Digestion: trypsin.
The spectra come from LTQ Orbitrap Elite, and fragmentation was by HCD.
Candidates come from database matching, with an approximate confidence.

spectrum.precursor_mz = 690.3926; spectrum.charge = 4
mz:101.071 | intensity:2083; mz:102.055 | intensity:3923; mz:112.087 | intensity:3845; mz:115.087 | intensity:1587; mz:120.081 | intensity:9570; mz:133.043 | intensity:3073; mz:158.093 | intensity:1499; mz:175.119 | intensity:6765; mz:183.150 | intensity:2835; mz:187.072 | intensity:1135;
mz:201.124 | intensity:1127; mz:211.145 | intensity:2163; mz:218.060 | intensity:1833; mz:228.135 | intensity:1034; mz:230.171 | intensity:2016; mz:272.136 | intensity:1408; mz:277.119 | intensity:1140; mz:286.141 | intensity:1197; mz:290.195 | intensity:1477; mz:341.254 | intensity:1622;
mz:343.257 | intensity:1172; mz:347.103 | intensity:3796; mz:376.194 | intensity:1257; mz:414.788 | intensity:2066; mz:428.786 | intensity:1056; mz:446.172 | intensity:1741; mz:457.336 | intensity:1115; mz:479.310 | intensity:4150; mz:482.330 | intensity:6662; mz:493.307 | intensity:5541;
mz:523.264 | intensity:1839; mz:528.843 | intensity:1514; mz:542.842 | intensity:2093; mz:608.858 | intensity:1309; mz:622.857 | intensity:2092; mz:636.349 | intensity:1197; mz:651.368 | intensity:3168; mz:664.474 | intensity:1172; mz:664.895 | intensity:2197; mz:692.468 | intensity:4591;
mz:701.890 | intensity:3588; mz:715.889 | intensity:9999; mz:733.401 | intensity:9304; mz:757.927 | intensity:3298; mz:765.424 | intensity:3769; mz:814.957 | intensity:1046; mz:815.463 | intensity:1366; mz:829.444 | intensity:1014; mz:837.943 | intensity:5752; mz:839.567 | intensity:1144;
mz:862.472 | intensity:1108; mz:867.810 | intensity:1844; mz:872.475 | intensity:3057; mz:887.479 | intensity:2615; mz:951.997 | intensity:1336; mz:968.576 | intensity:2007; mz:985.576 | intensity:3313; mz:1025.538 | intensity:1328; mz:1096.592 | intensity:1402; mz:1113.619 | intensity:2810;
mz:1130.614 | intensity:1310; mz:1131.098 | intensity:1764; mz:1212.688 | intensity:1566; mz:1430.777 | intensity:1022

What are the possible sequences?
(+229.16)-LRPLFEVC(+57.02)GEVVQIRPIFSNR (prob. 0.99)

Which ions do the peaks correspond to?
101.071 -> immonium Q, 102.055 -> immonium E, 112.087 -> immonium R-NH3, 120.081 -> immonium F, 133.043 -> immonium C(cam), 158.093 -> y1-NH3, 175.119 -> y1, 183.150 -> int. PL-CO, 187.072 -> int. GE, 211.145 -> int. PL, 218.060 -> int. C(+57.02)G, 228.135 -> int. VQ, 230.171 -> whole tag, 272.136 -> y2-NH3, 277.119 -> int. FE, 286.141 -> int. GEV, 290.195 -> b3-NH3 2+, 343.257 -> b1, 347.103 -> int. C(+57.02)GE, 376.194 -> y3, 428.786 -> b5 2+, 446.172 -> int. EVC(+57.02)G, 482.330 -> b2-NH3, 493.307 -> b6 2+, 523.264 -> y4, 542.842 -> b7 2+, 622.857 -> b8 2+, 636.349 -> y5, 651.368 -> b9 2+, 664.895 -> y11 2+, 692.468 -> b4-NH3, 715.889 -> b10 2+, 733.401 -> y6, 757.927 -> y13 2+, 765.424 -> b11 2+, 814.957 -> b12 2+, 815.463 -> b12 2+ iso1, 837.943 -> y14 2+, 872.475 -> y7-NH3, 887.479 -> y15 2+, 951.997 -> y16 2+, 968.576 -> b6-NH3, 1025.538 -> y17 2+, 1113.619 -> y9-NH3, 1212.688 -> y10-NH3, 1430.777 -> b10

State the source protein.
Spliceosome associated factor 3, U4/U6 recycling protein (Sart3, Q9JLI8), residues 722 to 742.

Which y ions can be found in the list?
y1, y3, y4, y5, y6, y11, y13, y14, y15, y16 and y17.

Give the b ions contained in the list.
b1, b5, b6, b7, b8, b9, b10, b11 and b12.